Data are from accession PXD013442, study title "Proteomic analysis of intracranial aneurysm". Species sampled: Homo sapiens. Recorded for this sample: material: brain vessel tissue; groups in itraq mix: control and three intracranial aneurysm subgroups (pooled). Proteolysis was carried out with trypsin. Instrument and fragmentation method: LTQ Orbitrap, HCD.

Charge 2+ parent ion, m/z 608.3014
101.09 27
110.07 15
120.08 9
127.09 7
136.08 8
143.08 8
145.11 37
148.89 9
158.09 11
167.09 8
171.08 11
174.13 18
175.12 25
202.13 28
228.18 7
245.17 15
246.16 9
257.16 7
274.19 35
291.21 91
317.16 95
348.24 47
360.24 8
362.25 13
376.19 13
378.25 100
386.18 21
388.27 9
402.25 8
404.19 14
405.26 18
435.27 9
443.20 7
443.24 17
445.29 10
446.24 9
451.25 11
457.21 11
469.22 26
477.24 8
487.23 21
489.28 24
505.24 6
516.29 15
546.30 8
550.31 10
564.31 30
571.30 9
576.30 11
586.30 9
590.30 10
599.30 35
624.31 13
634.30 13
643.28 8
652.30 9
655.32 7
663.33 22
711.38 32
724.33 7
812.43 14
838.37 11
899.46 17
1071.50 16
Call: [+144.1021]-GDSTFE[+57.0215]SK[+144.1021] [highly likely]
Modifications: an iTRAQ 4-plex tag on the N-terminus, carbamidomethylation on E6 and an iTRAQ 4-plex tag on K8
Elemental formula: C46[13C]6H82N12[15N]2O19
Theoretical neutral mass: 1214.6023 Da
Precursor mass error: -11.5 ppm
Explained intensity: 57%
Bond coverage: 7 of 7
From protein: Fibrinogen alpha chain (FGA, P02671)
Residues: 592-599
Protein's organism: Homo sapiens
Measured neutral mass: 1214.588 Da
Fragment matches:
| m/z | ion |
|---|---|
| 378.25 | y2 |
| 317.16 | b2 |
| 291.21 | y1 |
| 145.11 | intact tag |
| 599.30 | p-H2O²⁺ |
| 274.19 | y1-NH3 |
| 711.38 | y4 |
| 564.31 | y3 |
| 202.13 | b1 |
| 386.18 | b3-H2O |
| 487.23 | b4-H2O |
| 174.13 | a1 |
| 899.46 | y6 |
| 812.43 | y5 |
| 404.19 | b3 |
| 624.31 | a5 |
| 634.30 | b5-H2O |
| 376.19 | a3 |
| 838.37 | b6 |
| 120.08 | Imm-F |
| 652.30 | b5 |
| 546.30 | y3-H2O |
| 360.24 | y2-H2O |
| 477.24 | a4 |
| 505.24 | b4 |